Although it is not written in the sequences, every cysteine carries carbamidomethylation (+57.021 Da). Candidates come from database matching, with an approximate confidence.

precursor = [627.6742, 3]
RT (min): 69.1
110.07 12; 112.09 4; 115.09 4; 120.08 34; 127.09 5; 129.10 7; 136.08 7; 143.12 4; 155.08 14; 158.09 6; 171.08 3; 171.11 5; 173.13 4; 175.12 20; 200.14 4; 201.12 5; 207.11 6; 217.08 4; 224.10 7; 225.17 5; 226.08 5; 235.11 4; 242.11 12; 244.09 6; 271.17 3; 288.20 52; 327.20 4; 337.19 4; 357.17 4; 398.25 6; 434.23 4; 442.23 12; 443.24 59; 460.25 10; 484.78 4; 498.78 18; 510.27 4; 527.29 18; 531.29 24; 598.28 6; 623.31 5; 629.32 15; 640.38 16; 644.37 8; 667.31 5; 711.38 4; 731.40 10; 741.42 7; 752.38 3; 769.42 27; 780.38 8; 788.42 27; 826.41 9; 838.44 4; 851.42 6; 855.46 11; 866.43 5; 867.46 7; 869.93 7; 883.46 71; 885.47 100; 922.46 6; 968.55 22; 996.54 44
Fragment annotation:
ion	m/z
imm R-NH3	112.09
b2-NH3++	127.09
internal PG	155.08
y1-NH3	158.09
internal SL-CO	173.13
y1	175.12
internal SL	201.12
internal PGS-H2O	224.10
internal EN-H2O	226.08
internal PGS	242.11
internal EN	244.09
y2-NH3	271.17
y2	288.20
internal LEN	357.17
b3	398.25
y9-H2O++	434.23
b7++	442.23
y9++	443.24
y4	460.25
b8++	498.78
b4-NH3	510.27
b4	527.29
y5	531.29
b5	640.38
y6	644.37
b13++	711.38
y7	731.40
a6	741.42
b6-NH3	752.38
b6	769.42
y8	788.42
a7	855.46
b7-NH3	866.43
y9-H2O	867.46
b7	883.46
y9	885.47
a8	968.55
b8	996.54
Possible identities:
#1 RIQELENLPGSLAGDLR (0.99)
Elemental formula: C80H137N25O27 | Theoretical neutral mass: 1880.0116 Da | Matched intensity: 78% | Cleavages seen: 13 of 16 | From protein: SWI/SNF-related matrix-associated actin-dependent regulator of chromatin subfamily A member 4 (SMARCA4, P51532) | Species: Homo sapiens | Precursor neutral mass: 1880.001 Da | Order not fixed by the main ion series: R1-Q3, G14-D15

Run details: The specimen is from Homo sapiens. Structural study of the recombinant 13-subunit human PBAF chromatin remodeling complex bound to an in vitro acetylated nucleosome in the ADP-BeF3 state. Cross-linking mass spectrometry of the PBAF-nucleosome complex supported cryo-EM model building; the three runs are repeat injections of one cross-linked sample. Sample details: strain: Expi293F; material: purified recombinant PBAF complex bound to acetylated nucleosome; treatment: DSS cross-linking with ADP-BeF3. Digestion enzyme: trypsin. Instrument = Q Exactive; fragmentation = HCD.